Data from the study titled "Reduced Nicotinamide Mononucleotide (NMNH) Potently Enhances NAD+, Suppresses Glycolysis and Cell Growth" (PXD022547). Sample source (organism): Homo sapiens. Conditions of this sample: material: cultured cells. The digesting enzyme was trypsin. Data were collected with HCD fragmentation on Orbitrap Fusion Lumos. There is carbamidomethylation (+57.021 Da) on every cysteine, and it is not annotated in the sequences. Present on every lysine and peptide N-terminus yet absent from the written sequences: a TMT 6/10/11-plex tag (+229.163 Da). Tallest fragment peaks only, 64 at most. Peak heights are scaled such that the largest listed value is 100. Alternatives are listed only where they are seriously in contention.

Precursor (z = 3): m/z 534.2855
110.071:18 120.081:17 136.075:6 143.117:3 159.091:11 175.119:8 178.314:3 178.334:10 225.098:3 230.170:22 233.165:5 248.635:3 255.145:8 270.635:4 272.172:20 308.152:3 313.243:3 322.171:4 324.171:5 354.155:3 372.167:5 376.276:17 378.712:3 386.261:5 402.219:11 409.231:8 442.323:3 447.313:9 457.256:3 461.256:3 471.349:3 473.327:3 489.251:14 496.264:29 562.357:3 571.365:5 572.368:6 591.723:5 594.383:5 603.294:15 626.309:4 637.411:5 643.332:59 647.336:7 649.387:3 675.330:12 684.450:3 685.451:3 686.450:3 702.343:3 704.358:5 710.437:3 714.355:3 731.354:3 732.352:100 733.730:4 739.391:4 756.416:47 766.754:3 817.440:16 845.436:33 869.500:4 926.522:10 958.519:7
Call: GDSWGILFSHPR 99%
Calculated mass: 1599.8361 Da; Precursor mass error: -0.9 ppm; Explained intensity: 76%; Backbone bonds with an ion: 10 of 11; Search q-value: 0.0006; Protein match: Peroxiredoxin-6 (PRDX6, P30041); Taxon: Homo sapiens; Termini: one end was not made by the enzyme; Order taken from the database: G1-D2
Identified fragments: 175.12 y1 | 272.17 y2 | 409.23 y3 | 496.26 y4 | 248.64 y4^2+ | 643.33 y5 | 322.17 y5^2+ | 756.42 y6 | 378.71 y6^2+ | 869.50 y7 | 926.52 y8 | 402.22 b2 | 489.25 b3 | 675.33 b4 | 732.35 b5 | 845.44 b6 | 958.52 b7 | 255.15 y2-NH3 | 626.31 y5-NH3 | 739.39 y6-NH3 | 461.26 a3 | 647.34 a4 | 704.36 a5 | 817.44 a6 | 225.10 int SH | 354.16 int FSH-H2O | 372.17 int FSH | 110.07 imm H | 120.08 imm F | 159.09 imm W | 230.17 intact tag